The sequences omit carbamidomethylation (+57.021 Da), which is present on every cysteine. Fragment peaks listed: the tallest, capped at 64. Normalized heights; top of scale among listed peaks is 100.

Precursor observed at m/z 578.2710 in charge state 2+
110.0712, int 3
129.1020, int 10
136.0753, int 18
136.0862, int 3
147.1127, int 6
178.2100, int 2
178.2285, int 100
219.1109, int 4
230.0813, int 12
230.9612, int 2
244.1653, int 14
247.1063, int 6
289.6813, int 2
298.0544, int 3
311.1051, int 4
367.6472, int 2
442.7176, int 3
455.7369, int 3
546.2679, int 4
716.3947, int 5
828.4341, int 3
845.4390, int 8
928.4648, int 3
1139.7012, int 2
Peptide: YM[+15.9949]EENTKPK
Certainty: 99%
Mass error: -0.3 ppm
Share of listed intensity explained: 34%
Cleavages seen: 4 of 8
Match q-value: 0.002
Precursor neutral mass: 1154.527 Da
Order not fixed by the main ion series: Y1-M2, E4-K7
Annotated peaks: 129.1020 -> y1-H2O, 136.0753 -> immonium Y, 147.1127 -> y1, 244.1653 -> y2, 247.1063 -> b2-CH4SO, 311.1051 -> b2, 546.2679 -> prec-CH4SO++, 716.3947 -> y6, 845.4390 -> y7

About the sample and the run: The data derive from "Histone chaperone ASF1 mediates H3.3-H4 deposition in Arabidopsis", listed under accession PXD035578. Sample organism: Arabidopsis thaliana. Sample details: strain: Col-0; method: IP-MS, 140 min gradient, Orbitrap. Proteolytic enzyme: trypsin. Fragmentation technique: HCD.